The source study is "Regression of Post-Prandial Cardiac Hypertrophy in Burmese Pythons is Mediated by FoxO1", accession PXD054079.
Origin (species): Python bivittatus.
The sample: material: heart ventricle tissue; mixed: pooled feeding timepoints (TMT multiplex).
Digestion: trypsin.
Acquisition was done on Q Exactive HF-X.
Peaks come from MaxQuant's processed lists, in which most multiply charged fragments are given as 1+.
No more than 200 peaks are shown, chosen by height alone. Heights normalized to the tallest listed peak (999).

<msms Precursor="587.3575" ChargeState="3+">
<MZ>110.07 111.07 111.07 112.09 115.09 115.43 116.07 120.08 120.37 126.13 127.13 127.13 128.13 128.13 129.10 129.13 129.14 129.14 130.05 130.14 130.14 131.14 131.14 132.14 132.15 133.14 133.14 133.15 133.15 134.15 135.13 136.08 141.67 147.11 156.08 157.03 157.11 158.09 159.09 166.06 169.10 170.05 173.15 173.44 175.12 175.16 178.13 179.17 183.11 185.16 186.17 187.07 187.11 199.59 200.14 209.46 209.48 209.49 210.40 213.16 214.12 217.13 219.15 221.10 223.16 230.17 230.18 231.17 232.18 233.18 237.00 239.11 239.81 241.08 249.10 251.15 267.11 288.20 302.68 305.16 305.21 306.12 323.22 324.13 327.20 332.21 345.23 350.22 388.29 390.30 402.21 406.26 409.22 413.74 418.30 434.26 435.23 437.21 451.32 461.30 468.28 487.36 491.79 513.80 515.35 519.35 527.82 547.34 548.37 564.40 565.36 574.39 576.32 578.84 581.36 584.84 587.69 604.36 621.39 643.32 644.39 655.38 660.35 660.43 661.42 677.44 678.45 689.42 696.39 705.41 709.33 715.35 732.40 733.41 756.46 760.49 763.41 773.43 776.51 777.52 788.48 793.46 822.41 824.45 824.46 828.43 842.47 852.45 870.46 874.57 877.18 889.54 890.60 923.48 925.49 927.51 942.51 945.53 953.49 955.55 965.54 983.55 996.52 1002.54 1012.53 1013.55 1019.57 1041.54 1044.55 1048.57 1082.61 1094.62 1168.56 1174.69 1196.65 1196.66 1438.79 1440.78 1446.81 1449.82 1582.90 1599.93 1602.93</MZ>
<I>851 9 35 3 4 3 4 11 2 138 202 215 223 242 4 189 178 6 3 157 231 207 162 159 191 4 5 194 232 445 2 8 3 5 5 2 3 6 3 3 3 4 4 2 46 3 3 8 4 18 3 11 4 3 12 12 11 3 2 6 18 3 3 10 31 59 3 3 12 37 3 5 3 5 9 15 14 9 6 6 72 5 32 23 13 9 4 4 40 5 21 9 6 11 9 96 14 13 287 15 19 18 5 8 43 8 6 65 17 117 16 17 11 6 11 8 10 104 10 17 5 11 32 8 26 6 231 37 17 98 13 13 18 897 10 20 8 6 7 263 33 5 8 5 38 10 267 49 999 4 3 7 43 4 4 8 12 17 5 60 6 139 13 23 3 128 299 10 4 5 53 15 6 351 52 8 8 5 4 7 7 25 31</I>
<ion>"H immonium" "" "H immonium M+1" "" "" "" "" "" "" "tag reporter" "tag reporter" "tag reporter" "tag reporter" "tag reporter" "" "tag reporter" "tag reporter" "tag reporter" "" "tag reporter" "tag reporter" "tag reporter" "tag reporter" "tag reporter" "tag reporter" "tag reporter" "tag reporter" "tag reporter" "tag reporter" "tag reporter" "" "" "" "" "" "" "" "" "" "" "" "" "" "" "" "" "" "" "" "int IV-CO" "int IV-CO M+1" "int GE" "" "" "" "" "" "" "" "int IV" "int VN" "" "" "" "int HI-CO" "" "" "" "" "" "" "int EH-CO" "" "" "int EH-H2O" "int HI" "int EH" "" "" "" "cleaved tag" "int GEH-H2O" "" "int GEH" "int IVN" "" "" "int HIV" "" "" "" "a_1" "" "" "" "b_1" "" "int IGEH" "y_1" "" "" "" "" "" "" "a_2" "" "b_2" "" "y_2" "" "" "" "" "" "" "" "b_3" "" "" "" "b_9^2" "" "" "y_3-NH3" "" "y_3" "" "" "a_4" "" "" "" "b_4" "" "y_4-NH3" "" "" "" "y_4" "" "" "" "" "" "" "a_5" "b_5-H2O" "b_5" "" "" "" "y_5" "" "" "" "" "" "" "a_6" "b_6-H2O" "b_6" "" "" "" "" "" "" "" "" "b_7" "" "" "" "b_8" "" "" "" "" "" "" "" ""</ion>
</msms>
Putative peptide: (+304.21)-EIGEHIVNIK(+304.21)
Conf.: confident, 99%
Monoisotopic mass: 1759.0489 Da
Matched intensity: 80%
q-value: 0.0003
From protein: Filamin-A isoform X1 (FLNA, A0A9F2N943)
Precursor neutral mass: 1759.051 Da
Order not shown by the fragments: none